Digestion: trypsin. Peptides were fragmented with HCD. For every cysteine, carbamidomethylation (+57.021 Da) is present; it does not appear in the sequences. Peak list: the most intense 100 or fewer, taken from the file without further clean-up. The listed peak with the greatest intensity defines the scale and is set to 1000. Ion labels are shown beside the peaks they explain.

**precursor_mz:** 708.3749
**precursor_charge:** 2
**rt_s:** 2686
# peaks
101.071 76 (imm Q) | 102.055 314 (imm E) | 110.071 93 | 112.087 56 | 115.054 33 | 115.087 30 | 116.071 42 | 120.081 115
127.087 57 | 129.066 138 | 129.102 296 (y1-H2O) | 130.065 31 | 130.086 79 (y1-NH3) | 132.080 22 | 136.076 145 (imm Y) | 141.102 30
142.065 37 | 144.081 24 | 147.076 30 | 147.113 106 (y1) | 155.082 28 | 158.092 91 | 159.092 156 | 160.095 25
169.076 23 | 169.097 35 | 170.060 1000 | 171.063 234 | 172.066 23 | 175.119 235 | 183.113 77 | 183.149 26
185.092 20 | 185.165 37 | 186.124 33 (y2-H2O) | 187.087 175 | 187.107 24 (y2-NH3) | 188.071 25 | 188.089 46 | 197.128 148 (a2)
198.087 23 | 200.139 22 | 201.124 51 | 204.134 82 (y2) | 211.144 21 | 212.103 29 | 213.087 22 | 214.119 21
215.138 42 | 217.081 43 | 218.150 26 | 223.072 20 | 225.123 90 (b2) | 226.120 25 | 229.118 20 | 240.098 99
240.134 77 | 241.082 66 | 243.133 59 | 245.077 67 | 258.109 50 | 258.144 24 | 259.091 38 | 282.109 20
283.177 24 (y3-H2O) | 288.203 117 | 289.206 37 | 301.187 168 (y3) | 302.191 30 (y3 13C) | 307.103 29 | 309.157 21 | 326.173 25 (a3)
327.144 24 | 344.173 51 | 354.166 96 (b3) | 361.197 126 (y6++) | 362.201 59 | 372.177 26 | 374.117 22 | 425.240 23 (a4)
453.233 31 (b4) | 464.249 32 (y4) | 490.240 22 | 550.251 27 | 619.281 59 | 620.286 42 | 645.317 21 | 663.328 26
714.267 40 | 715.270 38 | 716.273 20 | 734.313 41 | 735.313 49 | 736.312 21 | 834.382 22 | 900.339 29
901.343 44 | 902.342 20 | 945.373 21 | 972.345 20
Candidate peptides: {"[Gln->pyro-Glu]-QIEVLEEKYPGK": "99%"}
Modifications: cyclisation to pyroglutamate on the N-terminus
Molecular formula: C65H102N14O21
Intensity explained: 29%
Cleavages seen: 8 of 11
Order taken from the database: Q1-I2, L5-E6, E7-K8